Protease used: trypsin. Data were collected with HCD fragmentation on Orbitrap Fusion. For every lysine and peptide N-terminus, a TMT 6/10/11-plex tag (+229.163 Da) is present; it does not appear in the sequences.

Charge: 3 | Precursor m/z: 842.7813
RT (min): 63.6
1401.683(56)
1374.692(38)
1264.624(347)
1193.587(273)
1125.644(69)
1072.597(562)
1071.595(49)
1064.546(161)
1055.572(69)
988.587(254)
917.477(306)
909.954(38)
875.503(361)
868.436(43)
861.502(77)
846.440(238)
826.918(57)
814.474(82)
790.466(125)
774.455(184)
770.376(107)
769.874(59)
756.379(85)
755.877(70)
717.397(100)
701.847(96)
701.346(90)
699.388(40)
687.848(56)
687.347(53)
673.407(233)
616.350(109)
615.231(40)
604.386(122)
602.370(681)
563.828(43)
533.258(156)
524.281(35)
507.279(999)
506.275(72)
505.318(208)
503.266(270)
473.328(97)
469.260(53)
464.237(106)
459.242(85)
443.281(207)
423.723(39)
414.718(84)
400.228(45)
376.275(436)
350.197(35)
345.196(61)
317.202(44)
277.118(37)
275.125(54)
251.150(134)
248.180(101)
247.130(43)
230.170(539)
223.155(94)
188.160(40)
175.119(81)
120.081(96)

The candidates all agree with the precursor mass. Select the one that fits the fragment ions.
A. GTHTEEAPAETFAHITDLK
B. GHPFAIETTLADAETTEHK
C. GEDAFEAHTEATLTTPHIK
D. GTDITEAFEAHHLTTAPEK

The peptide is GTDITEAFEAHHLTTAPEK (D). Compare the matched b and y ions: 2 for A, 1 for B, 1 for C and 19 for D.

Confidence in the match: almost certain, 99%
Fragment assignments: [(376.275, "y1"), (505.318, "y2"), (602.370, "y3"), (673.407, "y4"), (774.455, "y5"), (875.503, "y6"), (988.587, "y7"), (1125.644, "y8"), (503.266, "b3"), (616.350, "b4"), (717.397, "b5"), (846.440, "b6"), (917.477, "b7"), (1064.546, "b8"), (1193.587, "b9"), (1264.624, "b10"), (1401.683, "b11"), (701.346, "b11²⁺"), (769.874, "b12²⁺"), (699.388, "b5-H2O"), (223.155, "HL-CO internal"), (247.130, "HH-CO internal"), (251.150, "HL internal"), (275.125, "HH internal"), (277.118, "FE internal"), (120.081, "F immonium"), (230.170, "whole tag"), (701.847, "b11²⁺ 13C"), (770.376, "b12²⁺ 13C")]